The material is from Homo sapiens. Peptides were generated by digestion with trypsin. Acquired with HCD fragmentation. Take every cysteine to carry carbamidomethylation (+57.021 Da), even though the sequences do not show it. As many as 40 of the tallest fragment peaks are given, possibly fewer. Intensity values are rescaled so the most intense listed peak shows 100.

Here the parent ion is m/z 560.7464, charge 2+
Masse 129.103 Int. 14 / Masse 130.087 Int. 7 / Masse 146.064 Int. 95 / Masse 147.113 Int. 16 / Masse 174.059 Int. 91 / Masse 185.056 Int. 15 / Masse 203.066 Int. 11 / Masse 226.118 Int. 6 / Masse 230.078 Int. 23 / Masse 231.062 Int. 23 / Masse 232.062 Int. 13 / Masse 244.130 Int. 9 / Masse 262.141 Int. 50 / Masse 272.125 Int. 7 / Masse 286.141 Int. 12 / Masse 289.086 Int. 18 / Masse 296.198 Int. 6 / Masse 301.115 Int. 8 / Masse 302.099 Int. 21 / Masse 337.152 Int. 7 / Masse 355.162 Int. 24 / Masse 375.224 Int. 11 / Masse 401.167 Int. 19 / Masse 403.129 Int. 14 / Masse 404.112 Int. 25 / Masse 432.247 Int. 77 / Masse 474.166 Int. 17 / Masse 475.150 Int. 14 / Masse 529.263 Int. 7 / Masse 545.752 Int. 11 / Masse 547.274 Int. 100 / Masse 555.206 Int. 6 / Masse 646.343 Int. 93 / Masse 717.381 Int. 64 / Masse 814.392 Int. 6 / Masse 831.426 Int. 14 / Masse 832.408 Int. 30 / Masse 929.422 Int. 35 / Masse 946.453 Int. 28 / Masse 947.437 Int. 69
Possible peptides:
- [Carbamyl]-MDNAVDGLDK (0.90)
PTMs: carbamylation on the N-terminus; Share of listed intensity explained: 54%; Protein: Phosphatase and actin regulator 2 (PHACTR2, O75167); Precursor neutral mass: 1119.478 Da; Residues the ladder does not order: none
Fragment ions: 129.103 [y_1-H2O] | 130.087 [y_1-NH3] | 147.113 [y_1] | 230.078 [int. DN] | 244.130 [y_2-H2O] | 262.141 [y_2] | 272.125 [int. VDG] | 286.141 [int. AVD] | 301.115 [int. DNA] | 375.224 [y_3] | 401.167 [int. DGLD] | 432.247 [y_4] | 529.263 [y_5-H2O] | 547.274 [y_5] | 646.343 [y_6] | 717.381 [y_7] | 814.392 [y_8-NH3] | 831.426 [y_8] | 929.422 [y_9-NH3] | 946.453 [y_9]